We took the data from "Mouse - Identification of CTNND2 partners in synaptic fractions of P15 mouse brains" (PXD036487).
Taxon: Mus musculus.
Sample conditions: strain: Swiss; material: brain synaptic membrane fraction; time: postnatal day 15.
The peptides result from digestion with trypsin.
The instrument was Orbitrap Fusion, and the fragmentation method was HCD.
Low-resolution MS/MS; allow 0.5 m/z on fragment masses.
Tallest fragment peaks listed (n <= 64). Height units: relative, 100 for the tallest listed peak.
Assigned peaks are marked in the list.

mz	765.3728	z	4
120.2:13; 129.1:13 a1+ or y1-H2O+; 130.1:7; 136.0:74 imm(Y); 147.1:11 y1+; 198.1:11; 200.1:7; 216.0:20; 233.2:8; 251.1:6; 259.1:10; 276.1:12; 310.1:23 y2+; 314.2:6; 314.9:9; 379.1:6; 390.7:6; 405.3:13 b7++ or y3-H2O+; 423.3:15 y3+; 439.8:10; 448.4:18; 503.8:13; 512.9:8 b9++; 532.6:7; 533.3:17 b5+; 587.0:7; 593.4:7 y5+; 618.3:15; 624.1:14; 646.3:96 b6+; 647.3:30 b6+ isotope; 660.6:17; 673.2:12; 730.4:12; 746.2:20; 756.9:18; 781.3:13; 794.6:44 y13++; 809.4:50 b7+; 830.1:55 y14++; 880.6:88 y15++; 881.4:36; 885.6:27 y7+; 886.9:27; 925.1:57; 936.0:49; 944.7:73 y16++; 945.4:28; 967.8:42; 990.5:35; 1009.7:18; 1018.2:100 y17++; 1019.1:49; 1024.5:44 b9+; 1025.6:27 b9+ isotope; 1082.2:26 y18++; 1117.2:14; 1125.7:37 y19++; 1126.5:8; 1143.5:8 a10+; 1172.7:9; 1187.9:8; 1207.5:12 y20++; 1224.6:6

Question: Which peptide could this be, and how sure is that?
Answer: RSTSTLYSQFQTAESENRSYEGILYK
Estimated confidence: 0.99